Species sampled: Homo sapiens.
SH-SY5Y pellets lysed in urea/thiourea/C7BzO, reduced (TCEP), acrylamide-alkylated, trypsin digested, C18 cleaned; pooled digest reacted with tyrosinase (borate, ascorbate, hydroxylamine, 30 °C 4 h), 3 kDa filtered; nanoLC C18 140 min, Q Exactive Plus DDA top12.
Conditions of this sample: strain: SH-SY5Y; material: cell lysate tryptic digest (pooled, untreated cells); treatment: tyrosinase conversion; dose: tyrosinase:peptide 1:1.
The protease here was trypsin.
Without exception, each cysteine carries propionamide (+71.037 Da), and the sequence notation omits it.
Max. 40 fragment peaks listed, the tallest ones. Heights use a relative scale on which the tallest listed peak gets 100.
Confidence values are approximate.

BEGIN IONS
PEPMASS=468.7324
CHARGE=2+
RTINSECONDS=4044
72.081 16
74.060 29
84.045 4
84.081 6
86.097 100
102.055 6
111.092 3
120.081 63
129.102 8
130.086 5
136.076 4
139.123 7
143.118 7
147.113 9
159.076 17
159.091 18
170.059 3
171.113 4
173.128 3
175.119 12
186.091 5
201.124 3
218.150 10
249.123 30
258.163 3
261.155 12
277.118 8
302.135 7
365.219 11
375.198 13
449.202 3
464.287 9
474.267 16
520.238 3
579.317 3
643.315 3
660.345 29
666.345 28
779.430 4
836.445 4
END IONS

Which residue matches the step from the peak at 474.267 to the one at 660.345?
They sit 186.078 apart, and that matches tryptophan (W) (residue mass 186.079).

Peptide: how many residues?
Peptide length = 7 residues.

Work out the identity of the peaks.
175.119 → y(1) +R
375.198 → y(3) +AE
474.267 → y(4) +V
660.345 → y(5) +W
277.118 → b(2) +FE
643.315 → y(5)-17
249.123 → a(2)
72.081 → imm V
84.045 → imm E-18
102.055 → imm E
120.081 → imm F
159.091 → imm W

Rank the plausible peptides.
FEWVAER 95%